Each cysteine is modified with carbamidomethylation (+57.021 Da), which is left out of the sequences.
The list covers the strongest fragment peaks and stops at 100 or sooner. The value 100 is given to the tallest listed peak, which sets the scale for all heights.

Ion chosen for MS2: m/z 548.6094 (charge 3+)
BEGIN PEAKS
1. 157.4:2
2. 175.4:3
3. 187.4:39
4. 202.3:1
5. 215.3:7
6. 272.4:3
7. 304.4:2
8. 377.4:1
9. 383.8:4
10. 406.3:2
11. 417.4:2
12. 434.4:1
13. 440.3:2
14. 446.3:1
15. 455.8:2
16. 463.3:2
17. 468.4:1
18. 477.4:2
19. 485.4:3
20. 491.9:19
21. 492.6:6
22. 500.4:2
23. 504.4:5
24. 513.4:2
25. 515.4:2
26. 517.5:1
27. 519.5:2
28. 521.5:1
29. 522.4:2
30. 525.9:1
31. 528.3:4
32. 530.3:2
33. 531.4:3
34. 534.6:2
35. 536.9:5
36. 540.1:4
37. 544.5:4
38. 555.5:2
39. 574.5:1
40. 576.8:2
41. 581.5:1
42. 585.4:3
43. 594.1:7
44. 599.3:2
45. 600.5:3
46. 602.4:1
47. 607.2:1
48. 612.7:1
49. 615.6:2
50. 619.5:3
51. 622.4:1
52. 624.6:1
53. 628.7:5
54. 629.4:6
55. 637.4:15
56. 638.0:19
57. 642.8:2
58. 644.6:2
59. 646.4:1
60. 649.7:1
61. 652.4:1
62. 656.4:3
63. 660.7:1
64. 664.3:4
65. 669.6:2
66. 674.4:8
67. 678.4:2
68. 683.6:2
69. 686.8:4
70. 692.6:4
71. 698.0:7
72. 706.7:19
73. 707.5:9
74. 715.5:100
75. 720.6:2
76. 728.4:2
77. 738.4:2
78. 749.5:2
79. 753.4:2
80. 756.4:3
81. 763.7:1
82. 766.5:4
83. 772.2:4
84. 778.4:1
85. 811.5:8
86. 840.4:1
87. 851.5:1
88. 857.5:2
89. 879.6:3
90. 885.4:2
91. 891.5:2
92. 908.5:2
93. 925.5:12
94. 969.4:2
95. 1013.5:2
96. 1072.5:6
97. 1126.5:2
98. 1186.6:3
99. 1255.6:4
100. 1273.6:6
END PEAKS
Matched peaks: y5+ (674.4), y6+ (811.5), y7+ (925.5), y7++ (463.3), y8+ (1072.5), y8++ (536.9), y9+ (1186.6), y10+ (1273.6), y10++ (637.4), y11++ (686.8), y12++ (715.5), y5-H2O+ (656.4), b5-H2O+ (440.3), a2+ (187.4), y12-H2O++ or y12-NH3++ (706.7)
Hits: {"TIGVSNFNHEQIER": "99%"}
Formula: C70H110N22O24
Precursor error: +0.0 ppm
Intensity explained: 48%
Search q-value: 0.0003
Source protein: Aldo-keto reductase family 1 member B1 isoform X1 (AKR1B1, A0A6J0V4A6)
Residues: 156-169
Organism: Pogona vitticeps
Neutral mass: 1642.806 Da
Residues the ladder does not order: T1-I2, E10-R14

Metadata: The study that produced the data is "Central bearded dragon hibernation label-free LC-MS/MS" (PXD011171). Origin (species): Pogona vitticeps. Enzyme used for proteolysis: trypsin. Tandem mass spectra were obtained on Orbitrap Fusion Lumos. Low-resolution MS/MS; allow 0.5 m/z on fragment masses.